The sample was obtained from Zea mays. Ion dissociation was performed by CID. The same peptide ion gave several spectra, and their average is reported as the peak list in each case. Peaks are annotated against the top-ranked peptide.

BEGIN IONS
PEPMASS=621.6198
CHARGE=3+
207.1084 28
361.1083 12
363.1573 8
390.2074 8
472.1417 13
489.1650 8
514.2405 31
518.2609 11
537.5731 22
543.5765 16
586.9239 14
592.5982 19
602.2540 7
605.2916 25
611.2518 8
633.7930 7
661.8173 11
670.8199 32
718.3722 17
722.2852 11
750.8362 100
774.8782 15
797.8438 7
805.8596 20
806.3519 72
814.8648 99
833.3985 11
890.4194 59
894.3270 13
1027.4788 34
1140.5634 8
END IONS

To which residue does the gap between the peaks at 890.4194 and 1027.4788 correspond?
Delta = 137.0594; match: histidine (H) (residue mass 137.0589).

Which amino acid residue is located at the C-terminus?
The residue is arginine (R).

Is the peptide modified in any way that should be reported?
Yes (carbamidomethylation on C4).

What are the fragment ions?
a(2) at 207.11, int. C[Carbamidomethyl]EA at 361.11, b(3) at 363.16, y(3) at 390.21, int. QC[Carbamidomethyl]EA at 489.17, y(9) 2+ at 514.24, y(4) at 518.26, y(14) 3+ at 543.58, y(15) 3+ at 592.60, y(5) at 605.29, y(12)-H2O 2+ at 661.82, y(12) 2+ at 670.82, y(6) at 718.37, y(13) 2+ at 750.84, y(14)-H2O 2+ at 805.86, y(14)-NH3 2+ at 806.35, y(14) 2+ at 814.86, y(7) at 833.40, y(8) at 890.42, y(9) at 1027.48, y(10) at 1140.56

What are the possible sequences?
- SFQC[Carbamidomethyl]EALHGDISQSQR (secure)